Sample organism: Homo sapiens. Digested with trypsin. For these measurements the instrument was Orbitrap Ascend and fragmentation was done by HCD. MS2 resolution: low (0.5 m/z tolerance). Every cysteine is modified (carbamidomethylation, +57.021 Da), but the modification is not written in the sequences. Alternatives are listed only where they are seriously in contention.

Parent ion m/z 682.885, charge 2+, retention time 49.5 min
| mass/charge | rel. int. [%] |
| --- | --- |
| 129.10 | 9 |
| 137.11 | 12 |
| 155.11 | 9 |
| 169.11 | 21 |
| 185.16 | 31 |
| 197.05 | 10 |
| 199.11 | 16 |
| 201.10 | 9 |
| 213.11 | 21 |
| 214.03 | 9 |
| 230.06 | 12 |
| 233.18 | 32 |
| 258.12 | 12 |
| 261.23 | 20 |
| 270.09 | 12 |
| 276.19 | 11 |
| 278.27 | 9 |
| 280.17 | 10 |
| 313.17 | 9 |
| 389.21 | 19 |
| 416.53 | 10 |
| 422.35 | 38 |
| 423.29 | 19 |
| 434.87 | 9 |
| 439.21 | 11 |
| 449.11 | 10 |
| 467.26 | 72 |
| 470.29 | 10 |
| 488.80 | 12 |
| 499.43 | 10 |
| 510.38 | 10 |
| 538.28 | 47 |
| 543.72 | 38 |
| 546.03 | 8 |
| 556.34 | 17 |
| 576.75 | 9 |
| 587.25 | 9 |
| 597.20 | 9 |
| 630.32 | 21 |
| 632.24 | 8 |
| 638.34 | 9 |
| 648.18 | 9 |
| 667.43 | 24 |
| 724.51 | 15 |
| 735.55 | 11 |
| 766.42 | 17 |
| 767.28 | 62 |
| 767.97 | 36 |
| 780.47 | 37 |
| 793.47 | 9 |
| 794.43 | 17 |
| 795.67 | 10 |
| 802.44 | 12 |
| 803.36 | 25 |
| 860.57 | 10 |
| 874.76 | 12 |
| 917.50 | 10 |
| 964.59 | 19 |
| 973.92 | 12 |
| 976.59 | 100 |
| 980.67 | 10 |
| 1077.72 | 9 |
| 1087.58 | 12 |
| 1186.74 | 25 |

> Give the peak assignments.
y(1) 155.11, y(3) 313.17, y(5) 467.26, y(6) 538.28, y(7) 667.43, y(8) 780.47, y(10) 976.59, y(10)++ 488.80, b(2) 261.23, b(3) 389.21, y(1)-H2O 137.11, y(11)-NH3 1087.58, a(2) 233.18

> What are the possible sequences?
IFQPVIEAPGASK[Label:13C(6)15N(2)]
Confidence in the match: 99%
Could also be: n/a

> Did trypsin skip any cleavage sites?
None.

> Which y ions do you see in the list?
y1, y3, y5, y6, y7, y8 and y10.

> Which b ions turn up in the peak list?
b2 and b3.